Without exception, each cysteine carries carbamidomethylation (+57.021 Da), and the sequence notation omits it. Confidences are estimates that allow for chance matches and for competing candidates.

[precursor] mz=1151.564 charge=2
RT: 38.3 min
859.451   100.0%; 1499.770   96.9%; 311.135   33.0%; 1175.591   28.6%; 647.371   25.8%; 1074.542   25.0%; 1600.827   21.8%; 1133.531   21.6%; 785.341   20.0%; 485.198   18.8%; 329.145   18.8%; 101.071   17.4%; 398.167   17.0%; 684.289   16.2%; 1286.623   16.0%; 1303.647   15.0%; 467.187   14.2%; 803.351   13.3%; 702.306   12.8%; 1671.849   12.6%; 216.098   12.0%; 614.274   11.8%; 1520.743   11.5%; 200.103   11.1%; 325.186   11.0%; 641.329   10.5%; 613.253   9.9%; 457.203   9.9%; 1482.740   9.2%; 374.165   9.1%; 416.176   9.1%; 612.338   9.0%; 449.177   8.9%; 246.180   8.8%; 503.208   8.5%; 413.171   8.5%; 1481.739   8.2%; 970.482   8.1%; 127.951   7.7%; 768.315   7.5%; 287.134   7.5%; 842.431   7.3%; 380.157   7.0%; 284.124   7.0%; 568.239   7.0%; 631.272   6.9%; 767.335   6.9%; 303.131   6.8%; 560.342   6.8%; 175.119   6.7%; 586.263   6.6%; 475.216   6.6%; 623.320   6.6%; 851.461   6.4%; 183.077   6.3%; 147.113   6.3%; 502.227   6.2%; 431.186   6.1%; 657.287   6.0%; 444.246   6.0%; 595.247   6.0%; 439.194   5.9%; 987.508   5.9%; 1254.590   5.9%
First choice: EAQSSQATPVQTSQPDSSNIVK - 99%
Formula: C94H156N28O39
Calculated mass: 2301.1084 Da
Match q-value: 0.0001
Protein match: 5'-3' exoribonuclease 1 (XRN1, Q8IZH2)
Location: 1622-1643
Organism: Homo sapiens
Annotation: imm. Q = 101.071, y1 = 147.113, b2-18 = 183.077, int AQ = 200.103, int QS = 216.098, y2 = 246.180, int AQS = 287.134, int QSS = 303.131, b3-18 = 311.135, int PVQ = 325.186, b3 = 329.145, int AQSS = 374.165, b4-18 = 398.167, b4 = 416.176, int QSSQ = 431.186, a5 = 475.216, b5-18 = 485.198, b5 = 503.208, y5 = 560.342, b6-18 = 613.253, int PDSSNI = 614.274, b6 = 631.272, int PVQTSQ = 641.329, y6 = 647.371, b7-18 = 684.289, b7 = 702.306, b8-18 = 785.341, b8 = 803.351, y8-17 = 842.431, y8 = 859.451, y9-17 = 970.482, y9 = 987.508, y10 = 1074.542, y11 = 1175.591, y12-17 = 1286.623, y12 = 1303.647, y14-17 = 1482.740, y14 = 1499.770, y15 = 1600.827, y16 = 1671.849

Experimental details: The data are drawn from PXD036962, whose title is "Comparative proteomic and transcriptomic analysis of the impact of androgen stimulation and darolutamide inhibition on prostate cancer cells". Sample organism: Homo sapiens. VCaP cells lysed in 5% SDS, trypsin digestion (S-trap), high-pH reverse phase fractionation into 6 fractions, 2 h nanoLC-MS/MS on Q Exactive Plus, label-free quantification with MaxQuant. The sample: strain: VCaP; material: prostate cancer cell line. Proteolysis was carried out with trypsin. MS/MS on Q Exactive Plus, fragmentation by HCD.